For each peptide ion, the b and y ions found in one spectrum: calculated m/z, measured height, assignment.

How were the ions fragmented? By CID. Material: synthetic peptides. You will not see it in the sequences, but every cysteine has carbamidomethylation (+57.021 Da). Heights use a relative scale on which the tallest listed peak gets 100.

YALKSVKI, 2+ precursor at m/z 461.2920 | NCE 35
132.102 5 y1
235.108 88 b2
260.197 18 y2
331.697 2 b6²⁺
344.242 32 y6²⁺
348.192 27 b3
359.265 5 y3
379.760 25 y7²⁺
395.745 100 b7²⁺
446.297 42 y4
476.287 5 b4
563.319 7 b5
574.392 45 y5
662.387 58 b6
687.476 93 y6
758.513 17 y7
790.482 55 b7

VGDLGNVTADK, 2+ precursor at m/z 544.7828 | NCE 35
157.097 1 b2
262.140 7 y2
272.124 32 b3
333.177 12 y3
385.208 15 b4
409.224 2 y8²⁺
434.225 30 y4
442.230 7 b5
466.738 5 y9²⁺
495.249 3 y10²⁺
533.293 11 y5
556.273 2 b6
647.336 15 y6
655.341 5 b7
704.357 100 y7
756.389 4 b8
817.441 19 y8
827.426 3 b9
932.468 19 y9
942.453 5 b10
989.490 18 y10

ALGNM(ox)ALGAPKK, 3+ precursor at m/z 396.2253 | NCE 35
185.128 8 b2
500.319 3 y5
501.774 100 y10²⁺
558.316 4 y11²⁺
574.265 1 b6

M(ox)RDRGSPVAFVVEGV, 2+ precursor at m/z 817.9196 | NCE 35
616.814 25 b11²⁺
666.351 25 y13²⁺
730.869 100 b13²⁺
759.380 25 b14²⁺
1216.668 38 y12

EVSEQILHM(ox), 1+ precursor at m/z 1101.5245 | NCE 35
416.196 14 y3
529.280 7 y4
573.251 2 b5
657.339 5 y5
686.336 15 b6
786.381 3 y6
799.420 20 b7
873.413 11 y7
936.479 100 b8
972.482 5 y8

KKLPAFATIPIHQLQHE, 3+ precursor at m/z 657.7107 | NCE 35
257.197 5 b2
269.689 1 b5²⁺
285.119 9 y2
327.664 2 y5²⁺
343.223 3 b6²⁺
370.281 10 b3
378.742 3 b7²⁺
396.193 12 y6²⁺
413.178 6 y3
429.266 5 b8²⁺
452.735 2 y7²⁺
467.334 3 b4
485.808 22 b9²⁺
501.262 53 y8²⁺
526.262 10 y4
534.334 6 b10²⁺
538.371 3 b5
557.804 8 y9²⁺
590.876 12 b11²⁺
608.328 43 y10²⁺
643.846 12 y11²⁺
685.440 4 b6
717.380 8 y12²⁺
723.435 9 b13²⁺
752.899 4 y13²⁺
756.477 5 b7
779.977 12 b14²⁺
791.379 21 y6
801.425 76 y14²⁺
844.006 32 b15²⁺
857.524 56 b8
904.464 22 y7
912.536 67 b16²⁺
922.015 100 y16²⁺
970.608 19 b9
1001.516 61 y8
1067.661 3 b10
1114.600 3 y9
1180.745 2 b11
1215.648 2 y10
1317.804 1 b12

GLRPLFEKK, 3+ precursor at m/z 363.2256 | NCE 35
138.108 5 y2²⁺
147.113 8 y1
164.111 1 b3²⁺
171.113 7 b2
212.637 2 b4²⁺
269.179 14 b5²⁺
275.208 16 y2
276.163 35 y4²⁺
327.214 20 b3
332.705 5 y5²⁺
342.713 20 b6²⁺
381.231 9 y6²⁺
404.250 28 y3
407.235 9 b7²⁺
424.267 6 b4
459.282 100 y7²⁺
471.282 4 b8²⁺
515.824 5 y8²⁺
537.351 54 b5
551.319 43 y4
664.403 2 y5
684.419 5 b6
761.456 2 y6
813.462 9 b7

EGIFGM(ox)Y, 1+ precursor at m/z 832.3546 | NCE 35
329.117 27 y2
386.138 35 y3
447.224 6 b4
504.245 8 b5
533.206 100 y4
646.291 25 y5
651.281 61 b6
703.312 2 y6

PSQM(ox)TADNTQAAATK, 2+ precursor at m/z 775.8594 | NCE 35
248.160 16 y2
313.151 8 b3
319.198 29 y3
390.235 18 y4
460.186 18 b4
461.272 14 y5
589.330 14 y6
632.271 14 b6
683.817 4 y13²⁺
690.378 39 y7
727.333 31 y14²⁺
747.298 51 b7
804.421 82 y8
861.341 10 b8
919.448 100 y9
990.485 96 y10
1091.533 67 y11
1161.484 14 b11
1232.521 10 b12
1238.568 43 y12
1303.558 20 b13
1404.606 10 b14
1453.659 10 y14

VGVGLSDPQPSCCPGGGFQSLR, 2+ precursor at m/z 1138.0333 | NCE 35
426.271 5 b5
503.294 2 y4
513.303 5 b6
619.774 2 y11²⁺
628.330 29 b7
650.362 5 y5
707.383 6 y6
711.816 10 y13²⁺
725.383 2 b8
764.405 8 y7
775.846 4 y14²⁺
821.426 3 y8
824.372 18 y15²⁺
853.441 34 b9
881.885 5 y16²⁺
918.479 45 y9
925.401 4 y17²⁺
950.494 2 b10
981.943 4 y18²⁺
1010.454 11 y19²⁺
1037.526 4 b11
1059.988 11 y20²⁺
1078.510 19 y10
1088.499 5 y21²⁺
1197.557 11 b12
1238.541 7 y11
1325.573 4 y12
1357.588 15 b13
1422.625 97 y13
1454.640 2 b14
1511.662 3 b15
1550.684 2 y14
1568.683 3 b16
1625.705 2 b17
1647.737 100 y15
1762.764 14 y16
1772.773 4 b18
1849.796 8 y17
1900.832 1 b19

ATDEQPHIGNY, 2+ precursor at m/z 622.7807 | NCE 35
288.119 4 b3
296.124 2 y2
353.146 2 y3
417.162 14 b4
466.230 6 y4
532.244 16 b10²⁺
536.738 13 y9²⁺
545.220 32 b5
587.262 11 y10²⁺
603.289 5 y5
700.341 100 y6
779.332 4 b7
828.400 21 y7
892.416 6 b8
949.437 3 b9
957.442 9 y8
1063.480 3 b10
1072.469 22 y9

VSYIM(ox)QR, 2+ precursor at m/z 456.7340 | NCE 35
175.119 9 y1
187.108 28 b2
282.152 2 y4²⁺
303.178 15 y2
350.171 11 b3
363.684 100 y5²⁺
407.200 28 y6²⁺
450.213 52 y3
463.255 2 b4
563.297 54 y4
610.291 6 b5
726.360 90 y5
738.349 4 b6
813.392 28 y6

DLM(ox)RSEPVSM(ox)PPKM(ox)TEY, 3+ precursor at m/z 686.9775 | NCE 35
423.195 1 b7²⁺
441.207 6 y7²⁺
472.729 3 b8²⁺
514.725 1 y8²⁺
516.245 2 b9²⁺
558.241 6 y9²⁺
559.207 1 y4
589.763 14 b10²⁺
619.287 1 b5
638.289 2 b11²⁺
656.302 6 y11²⁺
748.329 4 b6
750.863 1 b13²⁺
784.355 1 y6
824.381 5 b14²⁺
874.904 10 b15²⁺
881.407 21 y7
915.907 1 y15²⁺
939.426 100 b16²⁺
944.451 7 b8
1031.483 2 b9
1178.518 4 b10

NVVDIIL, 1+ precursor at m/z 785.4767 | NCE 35
313.187 2 b3
428.214 15 b4
541.298 62 b5
572.365 3 y5
654.382 100 b6